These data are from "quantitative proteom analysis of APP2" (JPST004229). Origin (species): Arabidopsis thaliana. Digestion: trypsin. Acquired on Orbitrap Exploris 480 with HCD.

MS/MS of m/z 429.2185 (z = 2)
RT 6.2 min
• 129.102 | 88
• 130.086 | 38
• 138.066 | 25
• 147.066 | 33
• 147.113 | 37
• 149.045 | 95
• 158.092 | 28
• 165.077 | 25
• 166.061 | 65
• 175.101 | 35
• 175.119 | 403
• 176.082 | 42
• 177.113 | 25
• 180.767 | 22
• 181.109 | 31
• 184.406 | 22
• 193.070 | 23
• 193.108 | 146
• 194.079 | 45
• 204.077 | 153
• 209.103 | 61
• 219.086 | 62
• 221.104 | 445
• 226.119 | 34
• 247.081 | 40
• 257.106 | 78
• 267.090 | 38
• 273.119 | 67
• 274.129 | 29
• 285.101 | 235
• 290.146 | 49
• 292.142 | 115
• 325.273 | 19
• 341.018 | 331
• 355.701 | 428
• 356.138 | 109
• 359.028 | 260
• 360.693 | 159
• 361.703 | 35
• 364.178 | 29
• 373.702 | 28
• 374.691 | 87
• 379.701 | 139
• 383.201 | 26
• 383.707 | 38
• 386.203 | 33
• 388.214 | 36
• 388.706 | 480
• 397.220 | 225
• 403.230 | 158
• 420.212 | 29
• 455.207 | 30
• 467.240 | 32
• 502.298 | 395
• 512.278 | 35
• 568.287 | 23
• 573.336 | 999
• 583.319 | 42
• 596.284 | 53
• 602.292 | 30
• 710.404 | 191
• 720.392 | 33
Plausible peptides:
1. HM[Oxidation]VALDR (confidence 75%)
2. HM[Oxidation]AVLDR (confidence 20%)
The order of two neighbouring residues is in doubt.
Measured neutral mass: 856.422 Da
Ions assigned for the leading candidate: 573.336: y5, 221.104: b2-CH4SO, 175.119: y1, 285.101: b2, 397.220: prec-CH4SO(2+), 360.693: y6(2+), 403.230: y3, 257.106: a2, 273.119: y2-NH3, 290.146: y2, 267.090: b2-H2O, 386.203: y3-NH3, 455.207: b4, 420.212: prec-H2O(2+), 158.092: y1-NH3, 568.287: b5